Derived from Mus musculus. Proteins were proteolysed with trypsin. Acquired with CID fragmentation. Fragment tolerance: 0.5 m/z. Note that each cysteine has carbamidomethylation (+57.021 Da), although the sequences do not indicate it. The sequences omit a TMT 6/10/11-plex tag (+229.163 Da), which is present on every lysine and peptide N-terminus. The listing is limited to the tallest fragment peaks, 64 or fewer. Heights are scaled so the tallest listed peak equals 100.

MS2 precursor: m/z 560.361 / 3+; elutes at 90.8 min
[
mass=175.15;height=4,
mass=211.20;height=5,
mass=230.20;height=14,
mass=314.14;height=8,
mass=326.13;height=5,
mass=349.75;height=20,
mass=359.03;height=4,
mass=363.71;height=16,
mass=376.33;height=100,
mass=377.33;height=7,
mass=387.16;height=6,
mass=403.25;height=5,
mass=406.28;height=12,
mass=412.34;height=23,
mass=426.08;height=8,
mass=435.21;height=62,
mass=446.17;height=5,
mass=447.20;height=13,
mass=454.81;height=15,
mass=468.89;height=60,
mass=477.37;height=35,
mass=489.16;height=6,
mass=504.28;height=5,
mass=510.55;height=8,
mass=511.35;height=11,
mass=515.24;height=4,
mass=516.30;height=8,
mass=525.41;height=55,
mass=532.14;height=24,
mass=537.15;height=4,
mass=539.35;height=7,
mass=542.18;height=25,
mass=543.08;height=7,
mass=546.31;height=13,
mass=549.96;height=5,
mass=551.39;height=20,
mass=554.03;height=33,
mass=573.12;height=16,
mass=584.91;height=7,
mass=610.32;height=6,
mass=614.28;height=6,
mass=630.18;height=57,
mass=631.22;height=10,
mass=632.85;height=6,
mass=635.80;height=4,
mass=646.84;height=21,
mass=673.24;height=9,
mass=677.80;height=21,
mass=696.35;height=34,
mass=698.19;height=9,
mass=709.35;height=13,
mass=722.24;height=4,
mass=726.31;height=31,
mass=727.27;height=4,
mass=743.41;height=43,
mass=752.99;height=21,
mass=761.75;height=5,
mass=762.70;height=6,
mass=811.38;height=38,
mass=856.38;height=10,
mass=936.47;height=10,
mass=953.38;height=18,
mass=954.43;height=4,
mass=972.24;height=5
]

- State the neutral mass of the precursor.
  The neutral mass is 1678.061 Da, from (m/z − 1.00728) × 3.

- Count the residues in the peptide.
  Length: 13 residues.

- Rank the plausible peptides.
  {"RLAGVPLIGWVLR": 0.99}

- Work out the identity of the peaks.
  468.89 is b7(2+), 630.18 is y5, 525.41 is b8(2+), 743.41 is y6, 477.37 is y8(2+), 696.35 is b11(2+), 554.03 is b9(2+), 726.31 is b5, 542.18 is a3, 412.34 is b6(2+), 646.84 is b10(2+), 752.99 is b12(2+), 953.38 is y8, 573.12 is y4, 363.71 is b5(2+) or y6-NH3(2+), 709.35 is b5-NH3, 631.22 is y5 isotope, 856.38 is y7, 936.47 is b7, 516.30 is b8-H2O(2+), 314.14 is b4(2+), 610.32 is b4-NH3, 387.16 is y3, 954.43 is y8 isotope, 727.27 is b5 isotope, 175.15 is y1

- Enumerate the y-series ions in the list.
  y1, y3, y4, y5, y6, y7 and y8.

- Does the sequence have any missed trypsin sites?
  The enzyme failed to cut after R1, giving a count of 1.

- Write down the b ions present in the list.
  b4, b5, b6, b7, b8, b9, b10, b11 and b12.